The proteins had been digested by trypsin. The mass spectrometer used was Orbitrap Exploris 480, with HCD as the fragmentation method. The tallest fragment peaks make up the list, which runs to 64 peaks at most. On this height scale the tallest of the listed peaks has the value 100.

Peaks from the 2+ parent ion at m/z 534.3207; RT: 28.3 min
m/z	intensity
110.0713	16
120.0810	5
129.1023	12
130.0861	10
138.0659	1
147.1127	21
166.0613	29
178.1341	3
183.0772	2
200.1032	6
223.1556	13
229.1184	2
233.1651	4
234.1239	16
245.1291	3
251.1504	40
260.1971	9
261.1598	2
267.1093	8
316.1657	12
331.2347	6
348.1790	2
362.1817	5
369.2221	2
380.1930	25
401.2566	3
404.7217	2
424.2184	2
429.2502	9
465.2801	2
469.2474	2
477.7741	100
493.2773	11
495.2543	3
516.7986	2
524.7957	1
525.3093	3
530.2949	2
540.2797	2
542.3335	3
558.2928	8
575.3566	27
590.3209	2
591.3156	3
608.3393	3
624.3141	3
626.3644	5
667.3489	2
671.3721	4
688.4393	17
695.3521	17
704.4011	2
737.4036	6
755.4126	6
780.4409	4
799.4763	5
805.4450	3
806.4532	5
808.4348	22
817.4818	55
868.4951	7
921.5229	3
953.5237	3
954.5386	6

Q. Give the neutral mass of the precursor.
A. 1066.627 Da; that is (m/z − 1.00728) times 2.

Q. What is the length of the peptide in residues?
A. 9 residues.

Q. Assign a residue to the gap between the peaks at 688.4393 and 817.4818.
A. Gap of 129.0425 observed, consistent with residue mass 129.0426 for glutamate (E).

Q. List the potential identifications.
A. IHELPFAIK
P(correct): 0.90

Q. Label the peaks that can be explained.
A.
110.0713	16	immonium H
120.0810	5	immonium F
129.1023	12	y1-18
130.0861	10	y1-17
138.0659	1	?
147.1127	21	y1
166.0613	29	?
178.1341	3	?
183.0772	2	?
200.1032	6	?
223.1556	13	a2
229.1184	2	?
233.1651	4	?
234.1239	16	?
245.1291	3	internal PF
251.1504	40	b2
260.1971	9	y2
261.1598	2	?
267.1093	8	internal HE
316.1657	12	internal PFA
331.2347	6	y3
348.1790	2	?
362.1817	5	b3-18
369.2221	2	?
380.1930	25	b3
401.2566	3	?
404.7217	2	b7^2+
424.2184	2	?
429.2502	9	internal LPFA
465.2801	2	a4
469.2474	2	?
477.7741	100	y8^2+
493.2773	11	b4
495.2543	3	?
516.7986	2	?
524.7957	1	?
525.3093	3	parent-18^2+
530.2949	2	?
540.2797	2	?
542.3335	3	?
558.2928	8	?
575.3566	27	y5
590.3209	2	?
591.3156	3	?
608.3393	3	?
624.3141	3	?
626.3644	5	?
667.3489	2	?
671.3721	4	?
688.4393	17	y6
695.3521	17	?
704.4011	2	?
737.4036	6	b6
755.4126	6	?
780.4409	4	a7
799.4763	5	y7-18
805.4450	3	?
806.4532	5	?
808.4348	22	b7
817.4818	55	y7
868.4951	7	?
921.5229	3	b8
953.5237	3	?
954.5386	6	y8
Likely interfering peptide: AQLFIAGGYK, charge 2, m/z 534.30; its peaks: 200.1032 b2, 424.2184 y4, 495.2543 y5, 608.3393 y6, 755.4126 y7, 868.4951 y8